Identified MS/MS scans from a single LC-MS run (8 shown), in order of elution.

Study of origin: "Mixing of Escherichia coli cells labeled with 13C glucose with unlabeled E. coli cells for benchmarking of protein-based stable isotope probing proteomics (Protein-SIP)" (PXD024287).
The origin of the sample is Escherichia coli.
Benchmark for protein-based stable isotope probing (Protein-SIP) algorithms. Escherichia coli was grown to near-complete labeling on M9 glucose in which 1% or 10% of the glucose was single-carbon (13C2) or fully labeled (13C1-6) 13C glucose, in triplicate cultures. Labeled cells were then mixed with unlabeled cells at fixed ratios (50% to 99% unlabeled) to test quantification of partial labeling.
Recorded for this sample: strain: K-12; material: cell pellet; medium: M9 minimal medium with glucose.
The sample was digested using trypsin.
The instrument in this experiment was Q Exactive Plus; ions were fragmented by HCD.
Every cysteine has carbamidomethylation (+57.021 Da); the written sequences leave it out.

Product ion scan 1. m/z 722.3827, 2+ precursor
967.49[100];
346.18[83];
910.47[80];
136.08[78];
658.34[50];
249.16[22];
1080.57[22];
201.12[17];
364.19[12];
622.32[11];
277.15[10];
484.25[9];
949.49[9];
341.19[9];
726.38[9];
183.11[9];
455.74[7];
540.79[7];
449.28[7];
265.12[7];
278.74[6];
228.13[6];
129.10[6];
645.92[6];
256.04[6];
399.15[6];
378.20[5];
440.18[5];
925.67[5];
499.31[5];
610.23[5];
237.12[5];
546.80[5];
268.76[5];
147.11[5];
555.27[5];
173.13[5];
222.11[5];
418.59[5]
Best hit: VTYLGPSGSQIGHK
ID confidence: 99%
PTMs: none
Formula: C64H102N18O20
Error: -0.6 ppm
Intensity explained: 80%
Protein: Ornithine carbamoyltransferase (argI, Q8XCB8)
Identified fragments: 129.10: y1-H2O, 136.08: immonium Y, 147.11: y1, 173.13: a2, 183.11: b2-H2O, 201.12: b2, 237.12: internal TY-CO, 249.16: internal YL-CO, 265.12: internal TY, 277.15: internal YL, 341.19: y3, 346.18: b3-H2O, 364.19: b3, 378.20: internal TYL, 455.74: y9++, 484.25: y10++, 540.79: y11++, 622.32: y12++, 726.38: y7, 910.47: y9, 949.49: y10-H2O, 967.49: y10, 1080.57: y11

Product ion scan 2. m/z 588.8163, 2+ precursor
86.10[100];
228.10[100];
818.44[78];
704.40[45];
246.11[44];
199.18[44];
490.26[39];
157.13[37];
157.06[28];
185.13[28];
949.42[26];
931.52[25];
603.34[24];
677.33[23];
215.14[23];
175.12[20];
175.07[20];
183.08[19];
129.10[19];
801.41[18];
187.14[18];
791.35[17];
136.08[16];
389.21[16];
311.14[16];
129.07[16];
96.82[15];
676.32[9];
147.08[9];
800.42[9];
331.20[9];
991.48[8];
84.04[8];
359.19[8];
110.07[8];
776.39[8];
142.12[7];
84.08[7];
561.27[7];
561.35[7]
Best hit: SSALNTLTNQK
ID confidence: 99%
PTMs: none
Formula: C48H85N15O19
Error: +2.9 ppm
Intensity explained: 73%
Protein: Probable GTP-binding protein EngB (engB, Q8X8H0)
Identified fragments: 84.04: immonium Q-NH3, 84.08: immonium K-NH3, 86.10: immonium L/I, 129.10: y1-H2O, 147.08: a2, 157.06: b2-H2O, 157.13: internal AL-CO, 175.07: b2, 185.13: internal AL, 187.14: internal TL-CO, 215.14: internal TL, 228.10: b3-H2O, 246.11: b3, 331.20: a4, 359.19: b4, 389.21: y3, 490.26: y4, 603.34: y5, 704.40: y6, 800.42: y7-H2O, 801.41: y7-NH3, 818.44: y7, 931.52: y8

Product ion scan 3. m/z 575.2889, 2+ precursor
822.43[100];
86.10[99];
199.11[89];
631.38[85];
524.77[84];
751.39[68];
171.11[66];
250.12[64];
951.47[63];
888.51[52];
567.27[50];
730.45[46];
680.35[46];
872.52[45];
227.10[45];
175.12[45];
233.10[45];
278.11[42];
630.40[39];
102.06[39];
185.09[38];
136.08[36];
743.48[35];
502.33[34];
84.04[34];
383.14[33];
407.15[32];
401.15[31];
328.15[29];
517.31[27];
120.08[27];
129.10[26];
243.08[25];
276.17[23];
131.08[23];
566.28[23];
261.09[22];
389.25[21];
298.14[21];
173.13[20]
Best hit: TPEAALNFMR
ID confidence: 99%
PTMs: none
Formula: C50H80N14O15S
Error: -1.4 ppm
Intensity explained: 51%
Protein: Dipeptidyl carboxypeptidase (dcp, P24171)
Identified fragments: 84.04: immonium E-H2O, 86.10: immonium L/I, 102.06: immonium E, 120.08: immonium F, 171.11: a2, 175.12: y1, 199.11: b2, 227.10: internal PE, 298.14: internal PEA, 328.15: b3, 524.77: y9++, 567.27: y4, 680.35: y5, 751.39: y6, 822.43: y7, 951.47: y8
Probable co-eluting peptide: EMGTVELLTR/2 at m/z 574.80, with 261.09: b2, 276.17: y2, 389.25: y3, 502.33: y4, 631.38: y5, 730.45: y6, 888.51: y8

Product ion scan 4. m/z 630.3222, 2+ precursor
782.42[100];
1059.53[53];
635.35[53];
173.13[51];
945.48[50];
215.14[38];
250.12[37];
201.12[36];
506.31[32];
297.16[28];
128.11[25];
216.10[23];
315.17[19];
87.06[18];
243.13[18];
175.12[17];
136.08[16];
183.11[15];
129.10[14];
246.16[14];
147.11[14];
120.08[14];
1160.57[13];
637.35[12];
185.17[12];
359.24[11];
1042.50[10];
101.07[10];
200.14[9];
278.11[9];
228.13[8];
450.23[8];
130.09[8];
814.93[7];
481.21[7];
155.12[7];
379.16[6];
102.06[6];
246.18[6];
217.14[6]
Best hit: VTNYFEFIAR
ID confidence: 99%
PTMs: none
Formula: C60H86N14O16
Error: -3.8 ppm
Intensity explained: 75%
Protein: Glutamate synthase [NADPH] large chain (gltB, P09831)
Identified fragments: 87.06: immonium N, 102.06: immonium E, 120.08: immonium F, 136.08: immonium Y, 173.13: a2, 175.12: y1, 183.11: b2-H2O, 201.12: b2, 216.10: internal TN, 246.16: y2, 250.12: internal NY-CO, 278.11: internal NY, 297.16: b3-H2O, 315.17: b3, 359.24: y3, 379.16: internal TNY, 506.31: y4, 635.35: y5, 782.42: y6, 945.48: y7, 1042.50: y8-NH3, 1059.53: y8, 1160.57: y9

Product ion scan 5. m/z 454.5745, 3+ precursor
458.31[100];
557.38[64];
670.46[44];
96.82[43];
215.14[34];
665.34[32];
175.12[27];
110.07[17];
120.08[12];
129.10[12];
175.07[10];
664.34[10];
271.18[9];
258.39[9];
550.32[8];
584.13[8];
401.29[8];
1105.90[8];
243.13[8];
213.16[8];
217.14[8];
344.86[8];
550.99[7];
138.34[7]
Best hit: DSGSDMVLVGLLR
ID confidence: 90%
PTMs: none
Formula: C57H100N16O20S
Error: -0.3 ppm
Intensity explained: 54%
Protein: Hypoxanthine phosphoribosyltransferase (hpt, P0A9M2)
Identified fragments: 175.07: a2, 175.12: y1, 213.16: internal VL, 271.18: y2-NH3, 401.29: y3, 458.31: y4, 557.38: y5, 670.46: y6

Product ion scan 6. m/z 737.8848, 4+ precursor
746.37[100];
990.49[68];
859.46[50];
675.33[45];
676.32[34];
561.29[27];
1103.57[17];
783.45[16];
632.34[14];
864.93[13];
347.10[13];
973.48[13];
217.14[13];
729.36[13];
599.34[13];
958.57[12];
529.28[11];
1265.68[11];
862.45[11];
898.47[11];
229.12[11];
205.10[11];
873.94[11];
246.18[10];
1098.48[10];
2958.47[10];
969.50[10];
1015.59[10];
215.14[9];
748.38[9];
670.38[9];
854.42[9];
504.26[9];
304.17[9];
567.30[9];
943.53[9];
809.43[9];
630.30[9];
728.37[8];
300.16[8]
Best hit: LEKLDIATGETVEFAEVLMIANGEEVK
ID confidence: 90%
PTMs: none
Formula: C130H214N30O45S
Error: +0.0 ppm
Intensity explained: 63%
Protein: Large ribosomal subunit protein bL21 (rplU, P0AG49)
Identified fragments: 215.14: a2, 229.12: internal LD, 246.18: y2, 300.16: internal DIA, 504.26: y4, 561.29: y5, 599.34: b5, 675.33: y6, 728.37: y7-H2O, 746.37: y7, 783.45: b7, 809.43: b15++, 859.46: y8, 864.93: b16-H2O++, 873.94: b16++, 973.48: y9-NH3, 990.49: y9, 1103.57: y10

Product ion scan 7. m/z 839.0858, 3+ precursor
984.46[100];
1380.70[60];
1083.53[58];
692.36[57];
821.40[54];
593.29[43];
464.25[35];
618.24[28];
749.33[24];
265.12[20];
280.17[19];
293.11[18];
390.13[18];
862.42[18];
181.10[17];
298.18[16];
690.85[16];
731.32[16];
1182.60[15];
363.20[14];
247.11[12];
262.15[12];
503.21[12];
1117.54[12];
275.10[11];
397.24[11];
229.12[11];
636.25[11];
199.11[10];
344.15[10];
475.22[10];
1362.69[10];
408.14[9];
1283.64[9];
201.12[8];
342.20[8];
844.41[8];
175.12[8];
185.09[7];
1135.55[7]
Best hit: EYDLDLITTAPTVVYEVETTSR
ID confidence: 99%
PTMs: none
Formula: C111H175N25O41
Error: -0.9 ppm
Intensity explained: 96%
Protein: Elongation factor 4 (lepA, P60787)
Identified fragments: 175.12: y1, 181.10: internal PT-H2O, 199.11: internal PT, 201.12: internal TV, 229.12: internal DL, 262.15: y2, 265.12: a2, 275.10: b2-H2O, 280.17: internal PTV-H2O, 293.11: b2, 298.18: internal PTV, 342.20: internal LDL, 344.15: internal DLD, 363.20: y3, 390.13: b3-H2O, 397.24: internal PTVV, 408.14: b3, 464.25: y4, 503.21: b4-H2O, 593.29: y5, 618.24: b5-H2O, 636.25: b5, 690.85: y12++, 692.36: y6, 731.32: b6-H2O, 749.33: b6, 821.40: y7, 844.41: b7-H2O, 862.42: b7, 984.46: y8, 1083.53: y9, 1117.54: b10-H2O, 1135.55: b10, 1182.60: y10, 1283.64: y11, 1362.69: y12-H2O, 1380.70: y12

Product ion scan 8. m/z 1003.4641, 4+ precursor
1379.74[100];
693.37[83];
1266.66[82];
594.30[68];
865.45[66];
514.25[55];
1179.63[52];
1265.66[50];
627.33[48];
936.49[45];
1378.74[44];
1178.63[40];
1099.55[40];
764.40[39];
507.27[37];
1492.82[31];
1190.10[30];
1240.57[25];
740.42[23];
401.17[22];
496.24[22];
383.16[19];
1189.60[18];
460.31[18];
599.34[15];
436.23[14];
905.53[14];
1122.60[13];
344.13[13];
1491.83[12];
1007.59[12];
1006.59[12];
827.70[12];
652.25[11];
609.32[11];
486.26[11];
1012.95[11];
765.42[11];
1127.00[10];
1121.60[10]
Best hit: LDDTSSEFNTQRVECLELDNLMETAYATAVSANFR
ID confidence: 90%
PTMs: only the fixed ones
Formula: C169H264N46O63S2
Error: -0.9 ppm
Intensity explained: 35%
Protein: Succinate dehydrogenase flavoprotein subunit (sdhA, P0AC43)
Identified fragments: 436.23: y3, 507.27: y4, 594.30: y5, 693.37: y6, 764.40: y7, 865.45: y8, 936.49: y9, 1012.95: b17++, 1099.55: y10, 1127.00: b19++, 1240.57: b21++